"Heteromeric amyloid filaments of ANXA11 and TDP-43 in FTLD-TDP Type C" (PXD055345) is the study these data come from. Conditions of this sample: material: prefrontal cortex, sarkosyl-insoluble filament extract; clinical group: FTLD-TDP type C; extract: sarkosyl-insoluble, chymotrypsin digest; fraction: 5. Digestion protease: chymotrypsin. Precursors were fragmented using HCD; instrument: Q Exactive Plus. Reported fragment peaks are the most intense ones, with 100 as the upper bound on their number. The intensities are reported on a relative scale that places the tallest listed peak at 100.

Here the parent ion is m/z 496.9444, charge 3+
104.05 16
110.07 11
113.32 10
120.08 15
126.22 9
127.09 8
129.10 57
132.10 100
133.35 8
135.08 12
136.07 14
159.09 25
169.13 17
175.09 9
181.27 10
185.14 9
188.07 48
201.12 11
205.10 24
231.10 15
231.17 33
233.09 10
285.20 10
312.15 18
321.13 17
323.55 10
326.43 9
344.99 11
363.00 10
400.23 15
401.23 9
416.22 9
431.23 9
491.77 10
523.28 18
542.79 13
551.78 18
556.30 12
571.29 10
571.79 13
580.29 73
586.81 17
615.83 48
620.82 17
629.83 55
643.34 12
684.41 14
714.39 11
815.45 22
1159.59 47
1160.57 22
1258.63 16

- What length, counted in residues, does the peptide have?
  Residues: 14.

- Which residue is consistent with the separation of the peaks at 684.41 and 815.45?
  Peak-to-peak difference 131.04; matches methionine (M), residue mass 131.04.

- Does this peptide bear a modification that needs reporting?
  Nope.

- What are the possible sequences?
  KRLQSAMTEGGVVL, near certain, 99%

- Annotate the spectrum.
  104.05	immonium M
132.10	y_1
231.10	int(TE)
231.17	y_2
233.09	int(MT)
285.20	b_2
523.28	b_9++
542.79	b_10-H2O++
551.78	b_10++
571.29	b_11-H2O++
571.79	b_11-NH3++
580.29	b_11++
620.82	b_12-H2O++
629.83	b_12++
684.41	b_6
815.45	b_7
1159.59	b_11